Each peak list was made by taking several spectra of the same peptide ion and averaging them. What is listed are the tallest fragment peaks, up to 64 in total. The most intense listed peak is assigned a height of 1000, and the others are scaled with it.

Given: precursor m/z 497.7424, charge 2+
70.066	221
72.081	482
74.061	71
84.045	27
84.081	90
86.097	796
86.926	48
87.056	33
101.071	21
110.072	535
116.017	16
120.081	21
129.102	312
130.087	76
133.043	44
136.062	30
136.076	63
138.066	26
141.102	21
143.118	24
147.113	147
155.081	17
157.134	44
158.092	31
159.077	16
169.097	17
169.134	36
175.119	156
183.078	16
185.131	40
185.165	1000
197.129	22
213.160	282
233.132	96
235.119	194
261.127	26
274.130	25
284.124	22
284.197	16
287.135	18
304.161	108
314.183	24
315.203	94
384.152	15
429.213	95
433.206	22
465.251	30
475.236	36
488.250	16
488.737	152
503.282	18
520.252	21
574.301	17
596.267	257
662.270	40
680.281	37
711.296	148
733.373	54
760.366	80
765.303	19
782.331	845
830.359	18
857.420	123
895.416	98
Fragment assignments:
ion	m/z
y1	147.113
y3	315.203
y4	475.236
y5	574.301
y7	760.366
y8	857.420
y8 2+	429.213
b2	235.119
b5	520.252
b6	680.281
y1-H2O	129.102
y1-NH3	130.087
b3-H2O	274.130
b6-H2O	662.270
b8-H2O	830.359
precursor-H2O 2+	488.737
internal PGE	284.124
imm P	70.066
imm V	72.081
imm E-H2O	84.045
imm K-NH3	84.081
imm H	110.072
imm C(cam)	133.043
Proposed peptide: HPGEVC(+57.02)PAK
Confidence in the match: 99%
Mods: carbamidomethylation on C6 | Chemical formula: C42H67N13O13S | Protein: Alkyl hydroperoxide reductase C (ahpC, P0AE08) | Protein positions: 161-169 | Taxon: Escherichia coli | Order not shown by the fragments: G3-E4, P7-A8

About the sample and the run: The sample analysed here came from Escherichia coli. Fragmentation method: HCD.